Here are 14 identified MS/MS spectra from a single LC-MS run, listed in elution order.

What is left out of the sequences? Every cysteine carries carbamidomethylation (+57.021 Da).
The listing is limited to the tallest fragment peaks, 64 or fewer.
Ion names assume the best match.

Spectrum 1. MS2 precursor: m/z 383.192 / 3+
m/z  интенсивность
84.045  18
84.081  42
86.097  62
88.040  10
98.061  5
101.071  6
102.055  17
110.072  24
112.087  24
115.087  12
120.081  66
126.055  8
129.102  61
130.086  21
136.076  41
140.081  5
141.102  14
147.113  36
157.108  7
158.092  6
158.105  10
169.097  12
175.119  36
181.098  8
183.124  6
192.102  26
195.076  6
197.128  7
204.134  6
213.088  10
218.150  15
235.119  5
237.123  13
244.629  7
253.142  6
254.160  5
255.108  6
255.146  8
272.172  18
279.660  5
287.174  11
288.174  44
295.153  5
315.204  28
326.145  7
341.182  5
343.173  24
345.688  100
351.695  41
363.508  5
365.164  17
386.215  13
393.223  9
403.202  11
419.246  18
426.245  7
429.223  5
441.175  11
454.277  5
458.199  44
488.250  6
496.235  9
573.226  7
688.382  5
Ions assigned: 88.04 -> D immonium; 112.09 -> R-17 immonium; 120.08 -> F immonium; 157.11 -> y1-18; 158.09 -> y1-17; 175.12 -> y1; 254.16 -> y2-18; 255.15 -> y2-17; 272.17 -> y2; 279.66 -> y4-17^2; 288.17 -> y4^2; 326.15 -> b3-17; 343.17 -> b3; 345.69 -> y5^2; 365.16 -> b6^2; 403.20 -> y6^2; 441.18 -> b4-17; 458.20 -> b4; 496.24 -> y8^2; 573.23 -> b5
First choice: RADDDRFPR
Confidence: 99%
Mods: none; Source protein: Eukaryotic translation initiation factor 3 subunit A (EIF3A, Q14152); Residues the ladder does not order: A2-D3

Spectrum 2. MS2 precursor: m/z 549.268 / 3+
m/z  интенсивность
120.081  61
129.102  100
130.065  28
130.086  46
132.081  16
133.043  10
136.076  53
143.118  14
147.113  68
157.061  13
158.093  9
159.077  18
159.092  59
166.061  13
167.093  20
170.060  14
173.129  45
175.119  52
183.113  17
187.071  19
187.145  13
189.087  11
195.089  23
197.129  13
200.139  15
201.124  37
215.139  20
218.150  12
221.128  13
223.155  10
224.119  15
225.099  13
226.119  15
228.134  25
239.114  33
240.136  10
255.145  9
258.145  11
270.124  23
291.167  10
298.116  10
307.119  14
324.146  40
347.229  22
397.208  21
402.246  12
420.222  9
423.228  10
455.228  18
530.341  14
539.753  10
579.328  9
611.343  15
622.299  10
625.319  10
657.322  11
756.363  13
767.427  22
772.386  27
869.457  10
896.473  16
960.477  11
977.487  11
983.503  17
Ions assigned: 158.09 -> y1-17; 159.09 -> W immonium; 175.12 -> y1; 298.12 -> b2-18; 402.25 -> y3; 423.23 -> y7^2; 530.34 -> y4; 657.32 -> y11-17^2; 960.48 -> y8
First choice: EWQELDDAEKVQR
Confidence: 90%
Mods: none; Source protein: 26S proteasome non-ATPase regulatory subunit 2 (PSMD2, Q13200); Residues the ladder does not order: E1-L5, D7-E9, V11-Q12

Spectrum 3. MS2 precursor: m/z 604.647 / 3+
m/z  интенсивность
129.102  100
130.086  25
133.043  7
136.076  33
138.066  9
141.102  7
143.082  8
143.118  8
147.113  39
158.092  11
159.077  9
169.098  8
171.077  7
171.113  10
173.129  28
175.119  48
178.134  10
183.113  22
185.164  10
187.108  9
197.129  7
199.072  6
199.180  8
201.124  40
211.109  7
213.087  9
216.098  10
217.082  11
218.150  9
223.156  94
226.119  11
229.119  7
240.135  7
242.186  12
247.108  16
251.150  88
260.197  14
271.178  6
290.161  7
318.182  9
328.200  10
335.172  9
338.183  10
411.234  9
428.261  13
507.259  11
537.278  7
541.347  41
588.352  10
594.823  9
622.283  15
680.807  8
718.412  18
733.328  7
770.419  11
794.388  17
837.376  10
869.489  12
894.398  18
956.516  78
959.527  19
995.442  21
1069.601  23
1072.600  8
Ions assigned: 129.10 -> y1-18; 130.09 -> y1-17; 133.04 -> C(cam) immonium; 147.11 -> y1; 242.19 -> b2; 507.26 -> y4; 622.28 -> y5; 718.41 -> b6; 837.38 -> y7; 894.40 -> y8; 995.44 -> y9
First choice: LKESFLVTGSQDCTVK
Confidence: 90%
Mods: only the fixed ones; Source protein: Transducin beta-like protein 3 (TBL3, Q12788); Residues the ladder does not order: L1-K2, E3-L6, S10-Q11, C13-V15

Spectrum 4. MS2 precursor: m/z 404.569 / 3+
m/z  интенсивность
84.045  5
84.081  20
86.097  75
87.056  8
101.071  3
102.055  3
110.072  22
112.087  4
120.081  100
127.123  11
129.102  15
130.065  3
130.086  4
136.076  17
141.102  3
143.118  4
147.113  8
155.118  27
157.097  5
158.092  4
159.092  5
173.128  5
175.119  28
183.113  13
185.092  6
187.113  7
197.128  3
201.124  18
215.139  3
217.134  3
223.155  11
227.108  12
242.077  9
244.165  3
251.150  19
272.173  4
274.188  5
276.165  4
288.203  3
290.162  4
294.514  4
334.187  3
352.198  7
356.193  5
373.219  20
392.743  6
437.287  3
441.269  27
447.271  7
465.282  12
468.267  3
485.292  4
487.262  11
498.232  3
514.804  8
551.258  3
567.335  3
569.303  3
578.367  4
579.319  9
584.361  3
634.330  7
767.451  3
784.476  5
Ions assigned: 86.10 -> L/I immonium; 87.06 -> N immonium; 110.07 -> H immonium; 112.09 -> R-17 immonium; 120.08 -> F immonium; 158.09 -> y1-17; 175.12 -> y1; 187.11 -> y3^2; 197.13 -> int. IT-18; 215.14 -> int. IT; 223.16 -> a2; 251.15 -> b2; 276.17 -> y2; 334.19 -> b3-18; 352.20 -> b3; 356.19 -> y3-17; 373.22 -> y3; 437.29 -> a4; 447.27 -> b4-18; 465.28 -> b4; 487.26 -> y4; 578.37 -> b5; 634.33 -> y5
First choice: HITLIFNPTR
Confidence: 99%
Mods: none; Residues the ladder does not order: H1-I2

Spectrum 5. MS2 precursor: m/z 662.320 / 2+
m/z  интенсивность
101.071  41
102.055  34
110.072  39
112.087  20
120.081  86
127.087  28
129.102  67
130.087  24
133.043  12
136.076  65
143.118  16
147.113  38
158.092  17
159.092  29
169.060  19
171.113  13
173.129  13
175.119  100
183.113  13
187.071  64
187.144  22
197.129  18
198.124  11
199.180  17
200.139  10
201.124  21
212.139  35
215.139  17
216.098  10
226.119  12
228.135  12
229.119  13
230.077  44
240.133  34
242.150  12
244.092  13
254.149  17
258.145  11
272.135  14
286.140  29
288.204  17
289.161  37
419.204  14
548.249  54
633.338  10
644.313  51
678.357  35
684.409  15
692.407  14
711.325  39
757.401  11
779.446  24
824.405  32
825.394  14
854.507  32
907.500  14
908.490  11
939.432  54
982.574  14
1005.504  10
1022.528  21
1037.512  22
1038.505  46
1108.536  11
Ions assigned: 102.06 -> a1; 112.09 -> R-17 immonium; 133.04 -> C(cam) immonium; 136.08 -> Y immonium; 158.09 -> y1-17; 169.06 -> b2-18; 175.12 -> y1; 187.07 -> b2; 258.15 -> a3; 286.14 -> b3; 711.33 -> y5; 824.41 -> y6; 939.43 -> y7; 1038.51 -> y8
First choice: EGVVDIYNCVR
Confidence: 99%
Mods: only the fixed ones; Source protein: Receptor-type tyrosine-protein phosphatase mu (PTPRM, P28827); Residues the ladder does not order: E1-G2, Y7-V10
Probable co-eluting peptide: EGIDQSYQLLR (2+), giving 288.20 -> y2; 692.41 -> y5; 779.45 -> y6; 907.50 -> y7; 1022.53 -> y8

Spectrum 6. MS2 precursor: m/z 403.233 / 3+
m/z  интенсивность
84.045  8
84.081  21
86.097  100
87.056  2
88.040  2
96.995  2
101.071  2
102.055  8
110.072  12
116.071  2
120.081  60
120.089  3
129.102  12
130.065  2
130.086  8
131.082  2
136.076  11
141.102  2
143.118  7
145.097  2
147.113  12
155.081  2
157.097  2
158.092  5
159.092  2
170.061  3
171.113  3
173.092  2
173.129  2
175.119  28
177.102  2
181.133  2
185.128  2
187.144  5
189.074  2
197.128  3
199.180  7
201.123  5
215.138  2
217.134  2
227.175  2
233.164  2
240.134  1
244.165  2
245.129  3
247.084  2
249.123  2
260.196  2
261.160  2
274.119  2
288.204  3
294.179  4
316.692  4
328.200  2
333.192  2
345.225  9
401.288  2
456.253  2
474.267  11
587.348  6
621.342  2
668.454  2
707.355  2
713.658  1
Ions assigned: 84.05 -> E-18 immonium; 84.08 -> K-17 immonium; 86.10 -> L/I immonium; 102.06 -> E immonium; 120.08 -> F immonium; 143.12 -> int. GL-28; 158.09 -> y1-17; 171.11 -> int. GL; 175.12 -> y1; 217.13 -> int. FP-28; 233.16 -> int. FL-28; 245.13 -> int. FP; 249.12 -> int. TF; 261.16 -> int. FL; 288.20 -> y2; 294.18 -> y5^2; 328.20 -> y3-17; 345.23 -> y3; 456.25 -> b4-18; 474.27 -> b4; 587.35 -> y5; 621.34 -> b5
First choice: KTFPFLEGLR
Confidence: 99%
Mods: none; Residues the ladder does not order: K1-P4, L6-E7

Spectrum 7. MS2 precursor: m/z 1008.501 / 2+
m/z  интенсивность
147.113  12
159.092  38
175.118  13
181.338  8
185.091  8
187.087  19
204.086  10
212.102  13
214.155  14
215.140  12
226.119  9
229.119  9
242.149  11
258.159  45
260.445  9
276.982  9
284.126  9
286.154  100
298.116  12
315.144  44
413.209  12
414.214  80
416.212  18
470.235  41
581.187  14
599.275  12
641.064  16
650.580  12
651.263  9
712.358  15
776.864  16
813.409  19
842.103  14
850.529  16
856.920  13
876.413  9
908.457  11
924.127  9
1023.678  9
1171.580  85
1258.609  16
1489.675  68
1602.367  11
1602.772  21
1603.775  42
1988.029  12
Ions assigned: 147.11 -> y1; 159.09 -> W immonium; 185.09 -> int. SP; 212.10 -> int. PN; 214.16 -> int. QL-28; 215.14 -> int. TL; 242.15 -> int. QL; 258.16 -> a2; 286.15 -> b2; 315.14 -> int. WQ; 413.21 -> y3; 414.21 -> b3; 470.24 -> y4; 599.28 -> y5; 712.36 -> y6; 813.41 -> y7; 856.92 -> y16-18^2; 1171.58 -> y10; 1258.61 -> y11; 1489.68 -> y14; 1602.77 -> y15; 1603.78 -> b15
First choice: VWQLGSSSPNFTLEGHEK
Confidence: 99%
Mods: none; Source protein: Coatomer subunit beta' (COPB2, P35606); Residues the ladder does not order: V1-W2, G5-S7, P9-F11, H16-E17

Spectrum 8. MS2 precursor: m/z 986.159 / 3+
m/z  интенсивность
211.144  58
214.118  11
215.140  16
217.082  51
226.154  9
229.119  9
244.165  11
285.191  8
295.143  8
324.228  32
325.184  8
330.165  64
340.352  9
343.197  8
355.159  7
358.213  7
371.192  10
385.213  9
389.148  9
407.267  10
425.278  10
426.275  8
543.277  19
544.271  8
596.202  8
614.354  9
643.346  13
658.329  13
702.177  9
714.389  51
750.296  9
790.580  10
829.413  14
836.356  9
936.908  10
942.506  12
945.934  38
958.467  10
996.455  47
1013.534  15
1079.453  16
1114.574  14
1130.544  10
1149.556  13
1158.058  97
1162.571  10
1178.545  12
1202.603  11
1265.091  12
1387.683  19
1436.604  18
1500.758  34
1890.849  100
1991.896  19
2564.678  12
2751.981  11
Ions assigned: 211.14 -> int. PI; 214.12 -> int. VN; 215.14 -> int. IT; 217.08 -> b2; 229.12 -> int. DI; 324.23 -> int. PII; 330.17 -> b3; 425.28 -> int. PIIT; 543.28 -> b6; 836.36 -> y7; 945.93 -> y16^2; 996.46 -> y17^2; 1079.45 -> y9; 1149.56 -> y20-17^2; 1158.06 -> y20^2; 1436.60 -> y12; 1890.85 -> y16; 1991.90 -> y17
First choice: TDIVGGVPIITPTQKEEVNECGESIDR
Confidence: 90%
Mods: only the fixed ones; Source protein: Pleckstrin homology domain-containing family A member 1 (PLEKHA1, Q9HB21); Residues the ladder does not order: T1-D2, V4-G6, P8-I10, P12-K15, E16-V18, N19-E20, C21-R27

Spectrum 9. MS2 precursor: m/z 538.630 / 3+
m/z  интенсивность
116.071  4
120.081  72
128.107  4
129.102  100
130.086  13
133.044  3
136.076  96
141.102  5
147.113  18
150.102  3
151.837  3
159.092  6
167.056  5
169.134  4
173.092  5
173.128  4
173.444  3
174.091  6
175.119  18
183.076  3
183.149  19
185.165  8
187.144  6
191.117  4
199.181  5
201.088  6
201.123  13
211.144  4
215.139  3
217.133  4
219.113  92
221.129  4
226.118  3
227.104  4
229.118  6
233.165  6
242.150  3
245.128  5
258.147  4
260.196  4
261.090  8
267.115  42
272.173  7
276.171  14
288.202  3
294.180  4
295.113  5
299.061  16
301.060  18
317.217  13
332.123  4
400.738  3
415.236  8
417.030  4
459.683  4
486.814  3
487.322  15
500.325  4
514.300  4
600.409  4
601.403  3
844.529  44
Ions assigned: 120.08 -> F immonium; 129.10 -> y1-18; 130.09 -> y1-17; 136.08 -> Y immonium; 147.11 -> y1; 173.09 -> int. EA-28; 183.08 -> int. EA-18; 191.12 -> int. AF-28; 201.09 -> int. EA; 217.13 -> int. PF-28; 219.11 -> int. AF; 245.13 -> int. PF; 260.20 -> y2; 261.09 -> int. ME; 267.12 -> a2; 276.17 -> int. FK; 295.11 -> b2; 317.22 -> y3; 415.24 -> int. PFLG; 486.81 -> y9^2; 487.32 -> y5; 600.41 -> y6; 844.53 -> y8
First choice: YMEAFKPFLGIGLK
Confidence: 99%
Mods: none; Source protein: Importin subunit beta-1 (KPNB1, Q14974); Residues the ladder does not order: Y1-M2, E3-F5, P7-F8, G10-I11

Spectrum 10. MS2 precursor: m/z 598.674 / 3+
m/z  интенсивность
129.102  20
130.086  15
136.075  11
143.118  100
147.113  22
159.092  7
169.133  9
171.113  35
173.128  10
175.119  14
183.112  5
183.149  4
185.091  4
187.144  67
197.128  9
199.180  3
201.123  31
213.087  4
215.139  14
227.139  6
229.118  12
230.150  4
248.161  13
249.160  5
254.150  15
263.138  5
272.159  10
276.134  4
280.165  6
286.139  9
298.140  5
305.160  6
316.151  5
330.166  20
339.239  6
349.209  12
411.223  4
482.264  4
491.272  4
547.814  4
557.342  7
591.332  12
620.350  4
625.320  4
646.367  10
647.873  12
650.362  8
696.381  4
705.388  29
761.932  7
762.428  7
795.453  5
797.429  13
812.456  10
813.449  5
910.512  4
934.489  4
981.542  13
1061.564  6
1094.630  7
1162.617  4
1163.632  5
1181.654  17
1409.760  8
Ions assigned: 129.10 -> y1-18; 130.09 -> y1-17; 147.11 -> y1; 159.09 -> W immonium; 173.13 -> a2; 183.11 -> b2-18; 201.12 -> b2; 482.26 -> y8-18^2; 491.27 -> y8^2; 547.81 -> y9^2; 591.33 -> y10^2; 646.37 -> b11^2; 647.87 -> y11^2; 981.54 -> y8; 1094.63 -> y9; 1163.63 -> y10-18; 1181.65 -> y10
First choice: SLLWLSLAHNRIQDK
Confidence: 99%
Mods: none; Source protein: Leucine-rich repeat-containing protein 71 (LRRC71, Q8N4P6); Residues the ladder does not order: S1-L2, L3-W4, A8-R11, I12-D14

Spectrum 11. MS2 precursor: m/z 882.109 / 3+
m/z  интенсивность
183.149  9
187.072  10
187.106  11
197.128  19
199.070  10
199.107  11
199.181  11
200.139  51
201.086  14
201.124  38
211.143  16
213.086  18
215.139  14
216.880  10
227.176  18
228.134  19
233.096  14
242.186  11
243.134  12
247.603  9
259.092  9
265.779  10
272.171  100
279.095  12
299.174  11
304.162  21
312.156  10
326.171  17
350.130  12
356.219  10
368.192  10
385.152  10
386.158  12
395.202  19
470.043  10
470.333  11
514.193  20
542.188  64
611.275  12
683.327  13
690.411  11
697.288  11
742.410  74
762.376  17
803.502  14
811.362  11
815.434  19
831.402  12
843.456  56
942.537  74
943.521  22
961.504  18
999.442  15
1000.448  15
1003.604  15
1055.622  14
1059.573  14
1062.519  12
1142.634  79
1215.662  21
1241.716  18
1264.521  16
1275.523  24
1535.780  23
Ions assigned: 199.07 -> a2; 514.19 -> a4; 542.19 -> b4; 742.41 -> y6; 843.46 -> y7; 942.54 -> y8; 1055.62 -> y9; 1142.63 -> y10; 1241.72 -> y11; 1275.52 -> b10
First choice: (-17.03)-QDEWIKFDDDKVSIVTPEDILR
Confidence: 90%
Mods: cyclisation to pyroglutamate on the N-terminus; Source protein: Ubiquitin carboxyl-terminal hydrolase 14 (USP14, P54578); Residues the ladder does not order: Q1-W4, I5-D10, P17-R22

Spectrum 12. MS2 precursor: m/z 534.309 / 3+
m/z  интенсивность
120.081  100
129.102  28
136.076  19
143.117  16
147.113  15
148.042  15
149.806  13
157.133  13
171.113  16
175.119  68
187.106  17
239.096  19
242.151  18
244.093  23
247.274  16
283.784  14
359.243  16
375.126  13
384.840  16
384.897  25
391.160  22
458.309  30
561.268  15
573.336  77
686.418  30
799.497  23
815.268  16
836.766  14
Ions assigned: 120.08 -> F immonium; 143.12 -> int. IG-28; 171.11 -> int. IG; 175.12 -> y1; 242.15 -> int. LQ; 244.09 -> b2; 359.24 -> y3; 391.16 -> b3; 458.31 -> y4; 561.27 -> b5; 573.34 -> y5; 686.42 -> y6; 799.50 -> y7
First choice: NEFIGLQLLDVLAR
Confidence: 99%
Mods: none; Source protein: Inverted formin-2 (INF2, Q27J81); Residues the ladder does not order: N1-E2, I4-G5, L6-Q7, L12-A13

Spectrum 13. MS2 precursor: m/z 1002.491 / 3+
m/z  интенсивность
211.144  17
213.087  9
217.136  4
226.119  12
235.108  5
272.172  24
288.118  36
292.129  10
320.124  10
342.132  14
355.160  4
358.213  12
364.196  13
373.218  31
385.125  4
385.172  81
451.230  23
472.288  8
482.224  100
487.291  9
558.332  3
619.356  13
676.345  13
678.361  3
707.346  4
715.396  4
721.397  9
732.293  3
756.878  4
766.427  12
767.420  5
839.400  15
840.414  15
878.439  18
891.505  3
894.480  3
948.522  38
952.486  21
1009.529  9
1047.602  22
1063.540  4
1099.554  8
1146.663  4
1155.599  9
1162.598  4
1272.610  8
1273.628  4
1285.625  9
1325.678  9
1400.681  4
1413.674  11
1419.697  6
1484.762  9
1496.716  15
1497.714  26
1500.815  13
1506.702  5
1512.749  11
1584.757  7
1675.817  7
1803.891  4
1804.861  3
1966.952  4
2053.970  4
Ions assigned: 288.12 -> y3; 358.21 -> int. PLF; 385.17 -> y4; 482.22 -> y5; 707.35 -> b12^2; 756.88 -> b13^2; 878.44 -> b8; 1285.63 -> b11; 1413.67 -> b12; 1484.76 -> a13; 1512.75 -> b13; 1675.82 -> b14; 1803.89 -> b15; 1966.95 -> b16; 2053.97 -> b17
First choice: ASFSDTLRPYFQVYQYSPLFLPPPGD
Confidence: 90%
Mods: none; Source protein: E3 ubiquitin-protein ligase TRIM38 (TRIM38, O00635); Residues the ladder does not order: A1-R8, P9-F11, P18-L21, P24-D26

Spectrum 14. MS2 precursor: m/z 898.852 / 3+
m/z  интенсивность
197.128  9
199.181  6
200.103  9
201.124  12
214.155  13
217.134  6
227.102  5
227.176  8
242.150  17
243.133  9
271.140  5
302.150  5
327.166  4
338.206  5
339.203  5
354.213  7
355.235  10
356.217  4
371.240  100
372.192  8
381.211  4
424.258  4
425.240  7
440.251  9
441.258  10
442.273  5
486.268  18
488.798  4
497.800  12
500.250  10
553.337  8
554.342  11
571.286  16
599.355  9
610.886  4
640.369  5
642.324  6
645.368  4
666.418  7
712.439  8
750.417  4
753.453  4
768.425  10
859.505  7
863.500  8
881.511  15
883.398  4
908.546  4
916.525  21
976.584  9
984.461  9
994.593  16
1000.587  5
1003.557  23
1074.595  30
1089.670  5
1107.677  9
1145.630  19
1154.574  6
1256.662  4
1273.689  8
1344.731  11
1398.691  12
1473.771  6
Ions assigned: 271.14 -> b5^2; 441.26 -> b8^2; 488.80 -> b9-18^2; 497.80 -> b9^2; 554.34 -> b10^2; 750.42 -> b7-18; 768.43 -> b7; 863.50 -> b8-18; 881.51 -> b8; 976.58 -> b9-18; 994.59 -> b9; 1089.67 -> b10-18; 1107.68 -> b10; 1145.63 -> y12; 1256.66 -> y13-17; 1273.69 -> y13; 1344.73 -> y14
First choice: (+42.01)-GRLDGKVIILTAAAQGIGQAAALAFAR
Confidence: 90%
Runners-up: QLLSPGTALILLEAQAASGFLLDPVR at M+1 (5%)
Another sequence also explains some of the peaks.
Mods: acetylation on the N-terminus; Source protein: Dehydrogenase/reductase SDR family member 6 (BDH2, Q9BUT1); Residues the ladder does not order: G1-G5, K6-V7, T11-A13, G16-R27

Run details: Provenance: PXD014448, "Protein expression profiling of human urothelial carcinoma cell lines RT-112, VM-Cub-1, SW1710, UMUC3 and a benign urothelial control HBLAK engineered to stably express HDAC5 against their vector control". Species of origin: Homo sapiens. Proteolysis was carried out with trypsin. Fragmentation was carried out by HCD, with Q Exactive as the instrument.